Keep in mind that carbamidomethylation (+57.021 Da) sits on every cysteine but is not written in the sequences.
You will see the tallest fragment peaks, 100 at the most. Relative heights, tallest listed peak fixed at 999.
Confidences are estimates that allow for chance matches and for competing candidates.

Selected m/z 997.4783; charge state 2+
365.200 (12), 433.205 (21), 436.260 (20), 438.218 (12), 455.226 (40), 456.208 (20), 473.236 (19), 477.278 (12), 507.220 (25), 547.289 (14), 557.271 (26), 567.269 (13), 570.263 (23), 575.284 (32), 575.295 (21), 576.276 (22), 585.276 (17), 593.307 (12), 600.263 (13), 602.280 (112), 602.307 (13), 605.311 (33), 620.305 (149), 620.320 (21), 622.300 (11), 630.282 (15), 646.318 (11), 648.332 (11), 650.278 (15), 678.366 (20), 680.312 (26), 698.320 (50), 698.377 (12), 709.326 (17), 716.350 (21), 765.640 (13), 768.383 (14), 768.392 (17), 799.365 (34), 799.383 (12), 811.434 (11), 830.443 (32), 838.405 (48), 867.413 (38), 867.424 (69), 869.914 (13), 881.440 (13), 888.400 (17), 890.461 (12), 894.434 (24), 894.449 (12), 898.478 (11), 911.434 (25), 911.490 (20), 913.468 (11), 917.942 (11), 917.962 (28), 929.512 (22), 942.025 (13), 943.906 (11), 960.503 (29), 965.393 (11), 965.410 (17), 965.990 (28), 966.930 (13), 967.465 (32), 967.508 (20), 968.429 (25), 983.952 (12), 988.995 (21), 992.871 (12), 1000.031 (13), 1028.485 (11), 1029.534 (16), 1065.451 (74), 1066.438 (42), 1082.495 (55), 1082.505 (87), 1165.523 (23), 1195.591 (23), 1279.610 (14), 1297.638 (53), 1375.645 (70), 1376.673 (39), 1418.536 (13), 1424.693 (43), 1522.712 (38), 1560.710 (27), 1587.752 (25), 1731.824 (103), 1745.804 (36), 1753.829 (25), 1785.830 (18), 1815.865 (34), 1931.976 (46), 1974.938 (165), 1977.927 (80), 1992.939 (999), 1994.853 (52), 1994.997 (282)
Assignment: TFASYQTIDQAYESELK (strong, 90%)
Modified residues: none
Chemical formula: C89H132N20O32
Error: +5.2 ppm
Explained intensity: 10%
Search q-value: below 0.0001
Source protein: Alpha/beta hydrolase (D1632_13305, A0A3M7L761)
Residues: 175-191
Measured neutral mass: 1992.942 Da
Order not shown by the fragments: T1-F2, A3-S4, Q10-A11, E13-K17
Annotated peaks: 570.263 -> b5; 605.311 -> y5; 680.312 -> b6-H2O; 698.320 -> b6; 768.383 -> y6; 799.365 -> b7; 894.434 -> b8-H2O; 967.465 -> y8; 1082.495 -> y9; 1195.591 -> y10; 1279.610 -> y11-NH3; 1424.693 -> y12; 1587.752 -> y13; 1745.804 -> y15
Probable co-eluting peptide: SGLTNFPIVTGDM(ox)NVGDNK (2+, m/z 997.98): 433.205 -> y4; 473.236 -> b5; 620.305 -> b6; 646.318 -> y6; 830.443 -> b8; 929.512 -> b9; 1165.523 -> y11

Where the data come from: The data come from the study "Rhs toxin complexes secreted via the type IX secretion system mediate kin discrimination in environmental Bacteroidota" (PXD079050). Taxon: Chryseobacterium nematophagum. Conditions of this sample: material: culture supernatant (secreted proteins); time: overnight culture; extract: TCA precipitation. Protease for the digest: trypsin. MS instrument: timsTOF HT.